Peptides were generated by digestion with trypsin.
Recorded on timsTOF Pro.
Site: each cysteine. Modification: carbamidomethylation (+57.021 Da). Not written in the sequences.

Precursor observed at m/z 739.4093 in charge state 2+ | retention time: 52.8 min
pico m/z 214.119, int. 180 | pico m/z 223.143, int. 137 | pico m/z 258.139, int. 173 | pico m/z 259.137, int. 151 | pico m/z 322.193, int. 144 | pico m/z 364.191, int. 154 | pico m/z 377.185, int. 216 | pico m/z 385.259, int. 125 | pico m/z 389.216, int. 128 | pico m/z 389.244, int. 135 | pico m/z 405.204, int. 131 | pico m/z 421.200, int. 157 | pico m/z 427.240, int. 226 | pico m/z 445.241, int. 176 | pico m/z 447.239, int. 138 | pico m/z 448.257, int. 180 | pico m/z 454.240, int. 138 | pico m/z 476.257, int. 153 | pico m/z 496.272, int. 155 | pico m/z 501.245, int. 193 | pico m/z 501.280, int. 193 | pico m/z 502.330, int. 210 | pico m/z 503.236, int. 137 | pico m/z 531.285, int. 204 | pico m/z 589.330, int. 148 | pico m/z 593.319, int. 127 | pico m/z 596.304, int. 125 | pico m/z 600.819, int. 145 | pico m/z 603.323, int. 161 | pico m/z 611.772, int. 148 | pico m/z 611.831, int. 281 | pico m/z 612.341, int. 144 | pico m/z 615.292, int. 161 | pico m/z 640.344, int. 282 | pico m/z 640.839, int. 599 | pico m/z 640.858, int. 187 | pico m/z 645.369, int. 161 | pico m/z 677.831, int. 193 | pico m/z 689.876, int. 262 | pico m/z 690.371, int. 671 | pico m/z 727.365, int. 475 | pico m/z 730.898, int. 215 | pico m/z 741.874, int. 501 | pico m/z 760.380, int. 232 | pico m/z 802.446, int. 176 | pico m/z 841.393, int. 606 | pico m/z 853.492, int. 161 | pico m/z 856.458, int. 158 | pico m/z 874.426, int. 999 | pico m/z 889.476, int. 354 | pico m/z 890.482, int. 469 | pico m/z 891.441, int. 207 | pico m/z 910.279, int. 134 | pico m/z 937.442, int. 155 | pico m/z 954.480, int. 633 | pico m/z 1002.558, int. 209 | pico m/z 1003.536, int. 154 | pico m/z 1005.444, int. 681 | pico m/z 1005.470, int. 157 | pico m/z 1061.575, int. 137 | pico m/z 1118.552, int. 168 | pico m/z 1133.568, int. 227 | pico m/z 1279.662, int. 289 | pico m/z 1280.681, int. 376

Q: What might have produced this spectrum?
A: VVGGYISHYLLEK
Confidence: very high, 99%
Alternative assignments: none in contention

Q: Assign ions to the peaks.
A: 389.244 is y3+, 445.241 is y7++, 448.257 is a5+, 476.257 is b5+, 502.330 is y4+, 589.330 is b6+, 603.323 is y10-NH3++, 611.831 is y10++, 640.344 is y11++, 689.876 is y12++, 730.898 is p-NH3++, 802.446 is y6+, 889.476 is y7+, 1002.558 is y8+, 1279.662 is y11+